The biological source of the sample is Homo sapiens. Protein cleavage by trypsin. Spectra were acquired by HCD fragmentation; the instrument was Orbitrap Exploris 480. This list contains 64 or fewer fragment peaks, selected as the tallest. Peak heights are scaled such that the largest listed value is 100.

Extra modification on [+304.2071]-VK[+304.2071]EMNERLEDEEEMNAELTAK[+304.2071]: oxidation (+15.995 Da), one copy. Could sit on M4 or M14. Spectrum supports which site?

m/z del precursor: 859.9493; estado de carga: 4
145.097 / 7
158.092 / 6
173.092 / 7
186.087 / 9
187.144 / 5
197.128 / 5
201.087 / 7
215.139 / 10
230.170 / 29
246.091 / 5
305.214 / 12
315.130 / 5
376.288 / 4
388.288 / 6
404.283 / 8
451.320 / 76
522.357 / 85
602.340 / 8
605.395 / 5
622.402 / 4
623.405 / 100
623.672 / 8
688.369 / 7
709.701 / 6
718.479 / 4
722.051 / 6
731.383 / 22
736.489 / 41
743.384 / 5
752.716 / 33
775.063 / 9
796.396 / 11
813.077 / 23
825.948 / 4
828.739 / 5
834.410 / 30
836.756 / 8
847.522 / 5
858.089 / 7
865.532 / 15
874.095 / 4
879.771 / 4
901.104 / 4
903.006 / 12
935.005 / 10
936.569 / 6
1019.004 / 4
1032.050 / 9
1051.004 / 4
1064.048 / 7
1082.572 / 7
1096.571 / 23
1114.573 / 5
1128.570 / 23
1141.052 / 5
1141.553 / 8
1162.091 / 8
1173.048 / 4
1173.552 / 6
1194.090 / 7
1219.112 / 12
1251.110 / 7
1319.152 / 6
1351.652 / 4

Ion(s) b13^3 at 752.716, b10^2 at 935.005 and b13^2 at 1128.570: match for M4, no match for M14. With the modification at M4, the peptide reads [+304.2071]-VK[+304.2071]EM[+15.9949]NERLEDEEEMNAELTAK[+304.2071].

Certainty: high, 99%
Ions assigned: 145.097 internal TA-CO; 158.092 internal NA-CO; 173.092 internal TA; 186.087 internal NA; 187.144 internal LT-CO; 197.128 internal LT-H2O; 201.087 internal AE; 215.139 internal LT; 246.091 internal MN; 305.214 whole tag; 315.130 internal NAE; 376.288 a1; 404.283 b1; 451.320 y1; 522.357 y2; 605.395 y3-H2O; 623.405 y3; 623.672 b10^3; 709.701 b12^3; 718.479 y4-H2O; 736.489 y4; 752.716 b13^3; 796.396 b14^3; 834.410 b15^3; 847.522 y5-H2O; 858.089 b16^3; 865.532 y5; 901.104 b17^3; 935.005 b10^2; 936.569 y6; 1064.048 b12^2; 1128.570 b13^2; 1194.090 b14^2; 1251.110 b15^2